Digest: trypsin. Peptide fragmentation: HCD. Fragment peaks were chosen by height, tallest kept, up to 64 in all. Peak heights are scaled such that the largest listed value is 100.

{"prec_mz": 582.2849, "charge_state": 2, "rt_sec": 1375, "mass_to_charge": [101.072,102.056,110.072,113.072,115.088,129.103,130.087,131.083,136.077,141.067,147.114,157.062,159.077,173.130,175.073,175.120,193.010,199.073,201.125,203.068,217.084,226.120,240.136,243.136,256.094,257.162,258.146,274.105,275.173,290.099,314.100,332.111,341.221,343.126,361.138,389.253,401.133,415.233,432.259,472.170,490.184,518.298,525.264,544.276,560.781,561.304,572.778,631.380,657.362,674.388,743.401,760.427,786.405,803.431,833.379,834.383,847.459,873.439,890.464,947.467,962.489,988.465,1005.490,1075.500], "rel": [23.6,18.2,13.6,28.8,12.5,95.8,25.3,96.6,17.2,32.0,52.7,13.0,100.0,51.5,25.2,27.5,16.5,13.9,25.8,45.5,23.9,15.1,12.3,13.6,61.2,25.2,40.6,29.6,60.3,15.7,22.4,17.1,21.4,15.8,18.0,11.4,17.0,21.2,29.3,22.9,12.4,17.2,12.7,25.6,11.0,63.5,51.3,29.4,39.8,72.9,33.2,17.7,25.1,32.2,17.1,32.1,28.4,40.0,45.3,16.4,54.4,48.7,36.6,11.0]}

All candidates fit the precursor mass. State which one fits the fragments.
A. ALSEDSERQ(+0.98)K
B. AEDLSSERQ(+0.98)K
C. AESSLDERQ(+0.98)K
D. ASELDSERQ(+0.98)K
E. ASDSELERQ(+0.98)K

(E)

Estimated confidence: 90%
Competing matches: ASDSELER(+0.98)QK (confidence 10%)
Ions assigned (best match):
- immonium E, 102.056
- y1-H2O, 129.103
- y1-NH3, 130.087
- a2, 131.083
- b2-H2O, 141.067
- y1, 147.114
- b2, 159.077
- SD-CO internal, 175.073
- SE-H2O internal, 199.073
- SD internal, 203.068
- SE internal, 217.084
- EL internal, 243.136
- b3-H2O, 256.094
- y2-H2O, 258.146
- b3, 274.105
- SDS internal, 290.099
- DSE-H2O internal, 314.100
- DSE internal, 332.111
- b4-H2O, 343.126
- b4, 361.138
- y3-NH3, 415.233
- y3, 432.259
- b5-H2O, 472.170
- b5, 490.184
- y4-NH3, 544.276
- y4, 561.304
- y5-NH3, 657.362
- y5, 674.388
- y6-NH3, 786.405
- y6, 803.431
- y7-NH3, 873.439
- y7, 890.464
- y8-NH3, 988.465
- y8, 1005.490
- y9-NH3, 1075.500